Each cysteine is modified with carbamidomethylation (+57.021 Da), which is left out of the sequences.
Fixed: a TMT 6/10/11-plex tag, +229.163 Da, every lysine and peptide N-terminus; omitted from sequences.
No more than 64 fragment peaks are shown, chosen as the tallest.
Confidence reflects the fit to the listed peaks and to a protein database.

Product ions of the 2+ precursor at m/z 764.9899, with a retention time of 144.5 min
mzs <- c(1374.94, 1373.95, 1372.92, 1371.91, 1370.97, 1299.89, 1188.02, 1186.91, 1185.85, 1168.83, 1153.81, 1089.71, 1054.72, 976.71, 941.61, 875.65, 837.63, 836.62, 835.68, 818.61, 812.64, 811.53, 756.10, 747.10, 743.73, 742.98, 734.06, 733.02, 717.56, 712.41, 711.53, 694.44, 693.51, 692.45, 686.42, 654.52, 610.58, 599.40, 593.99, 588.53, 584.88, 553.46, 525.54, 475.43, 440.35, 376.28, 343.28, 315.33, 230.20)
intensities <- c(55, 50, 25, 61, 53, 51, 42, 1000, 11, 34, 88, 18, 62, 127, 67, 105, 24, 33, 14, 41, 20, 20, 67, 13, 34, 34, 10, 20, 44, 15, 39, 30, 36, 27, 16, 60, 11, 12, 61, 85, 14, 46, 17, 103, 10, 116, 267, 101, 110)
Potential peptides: {"LPITGTEIVK": "confident"}
Error: +0.7 ppm
Matched intensity: 77%
Cleavages seen: 9 of 9
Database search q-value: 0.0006
Protein match: Cytochrome b5 reductase 4 (CYB5R4, Q7L1T6)
Position in protein: 315-324
Protein's organism: Homo sapiens
Assigned peaks:
376.28: y1
475.43: y2
588.53: y3
717.56: y4
818.61: y5
875.65: y6
976.71: y7
1186.91: y9
593.99: y9(2+)
343.28: b1
440.35: b2
553.46: b3
654.52: b4
711.53: b5
941.61: b7
1054.72: b8
1153.81: b9
1168.83: y9-H2O
693.51: b5-H2O
315.33: a1
756.10: prec-H2O(2+)
712.41: b5 isotope
1188.02: y9 isotope

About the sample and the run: Organism(s): Homo sapiens. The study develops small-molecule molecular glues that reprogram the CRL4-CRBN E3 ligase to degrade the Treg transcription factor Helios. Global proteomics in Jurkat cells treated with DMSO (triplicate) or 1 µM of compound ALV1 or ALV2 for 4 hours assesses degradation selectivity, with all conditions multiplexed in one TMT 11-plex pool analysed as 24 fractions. Experimental condition: run type: fraction series; strain: Jurkat; material: cells; health: T-cell acute lymphoblastic leukemia cell line; time: 4 hours; tmt channels: vehicle (DMSO) x3, ALV1 1 µM, ALV2 1 µM; fraction: 20. Digestion enzyme: trypsin. Spectra were acquired by CID fragmentation; the instrument was Orbitrap Fusion Lumos. MS2 resolution: low (0.5 m/z tolerance).